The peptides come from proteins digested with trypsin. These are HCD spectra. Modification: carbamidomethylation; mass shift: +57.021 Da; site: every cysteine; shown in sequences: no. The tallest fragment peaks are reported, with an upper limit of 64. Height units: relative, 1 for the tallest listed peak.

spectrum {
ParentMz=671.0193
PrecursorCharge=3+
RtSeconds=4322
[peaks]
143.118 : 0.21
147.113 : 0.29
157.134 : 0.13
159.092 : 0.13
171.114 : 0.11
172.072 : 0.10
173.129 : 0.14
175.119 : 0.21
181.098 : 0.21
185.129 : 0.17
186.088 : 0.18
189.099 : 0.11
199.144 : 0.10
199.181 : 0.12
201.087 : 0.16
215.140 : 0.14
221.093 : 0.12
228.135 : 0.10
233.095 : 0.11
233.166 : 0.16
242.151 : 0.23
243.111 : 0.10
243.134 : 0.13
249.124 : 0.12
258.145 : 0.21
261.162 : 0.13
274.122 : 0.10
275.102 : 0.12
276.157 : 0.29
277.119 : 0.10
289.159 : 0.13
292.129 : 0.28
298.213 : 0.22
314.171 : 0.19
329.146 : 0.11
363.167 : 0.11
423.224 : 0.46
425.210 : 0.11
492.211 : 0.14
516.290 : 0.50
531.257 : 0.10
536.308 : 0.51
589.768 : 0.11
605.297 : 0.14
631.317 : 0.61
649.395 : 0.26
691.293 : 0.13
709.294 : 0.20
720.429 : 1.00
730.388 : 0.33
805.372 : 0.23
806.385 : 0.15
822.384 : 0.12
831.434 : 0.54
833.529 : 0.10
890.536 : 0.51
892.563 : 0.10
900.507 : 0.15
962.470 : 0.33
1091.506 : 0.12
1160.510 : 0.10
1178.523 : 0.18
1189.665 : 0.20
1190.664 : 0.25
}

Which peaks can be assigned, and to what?
y6 at 720.43, y8 at 890.54, y4 at 536.31, y3 at 423.22, y2 at 276.16, y1 at 147.11, y5 at 649.40, y12 13C at 1190.66, int. GIA at 242.15, int. IAI at 298.21, y2-H2O at 258.15, y12 at 1189.67, b7 at 709.29, b13 at 1178.52, b7-H2O at 691.29, b2 at 221.09, b8 at 822.38, int. GGG at 172.07, int. GGQ at 243.11, b13-H2O at 1160.51, int. GIG at 228.14, b6-H2O at 531.26

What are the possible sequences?
YGIGSACIGGGQGIAILFEK
Estimated probability: 99%

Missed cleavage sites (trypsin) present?
The peptide contains none.

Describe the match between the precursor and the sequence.
The error is +5.8 ppm, given a calculated m/z of 671.0154.

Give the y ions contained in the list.
y1, y2, y3, y4, y5, y6, y8 and y12.